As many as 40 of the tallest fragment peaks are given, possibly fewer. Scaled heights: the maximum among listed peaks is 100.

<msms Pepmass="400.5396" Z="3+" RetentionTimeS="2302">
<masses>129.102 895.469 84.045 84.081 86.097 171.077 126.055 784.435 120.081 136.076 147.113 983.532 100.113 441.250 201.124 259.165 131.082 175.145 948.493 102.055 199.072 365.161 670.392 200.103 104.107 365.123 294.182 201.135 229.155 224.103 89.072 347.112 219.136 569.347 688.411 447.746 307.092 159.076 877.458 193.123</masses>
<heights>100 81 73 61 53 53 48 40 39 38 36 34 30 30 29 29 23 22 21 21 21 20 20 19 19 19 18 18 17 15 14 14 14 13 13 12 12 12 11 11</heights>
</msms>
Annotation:
  147.11 y1
  294.18 y2
  441.25 y3
  569.35 y4
  670.39 y5
  784.44 y6
  983.53 y8
  129.10 y1-H2O
  895.47 y7-NH3
  447.75 y7-H2O^2
  199.07 b2-H2O
  102.06 a1
  84.05 imm E-H2O
  84.08 imm K-NH3
  120.08 imm F
First choice: ESAQNTKFFK
Match confidence: 0.99
Formula: C54H82N14O17; Calculated mass: 1198.5982 Da; Error: -1.1 ppm; Source protein: Microfibrillar-associated protein 1 (MFAP1, P55081); Organism: Homo sapiens; Order not fixed by the main ion series: E1-S2, A3-Q4

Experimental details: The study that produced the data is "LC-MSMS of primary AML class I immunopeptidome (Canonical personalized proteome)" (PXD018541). Sample organism: Homo sapiens. Conditions of this sample: material: leukemic blasts; clinical group: acute myeloid leukemia; extract: MHC class I peptides. Protease digestion: not performed. Acquisition was done on Q Exactive HF.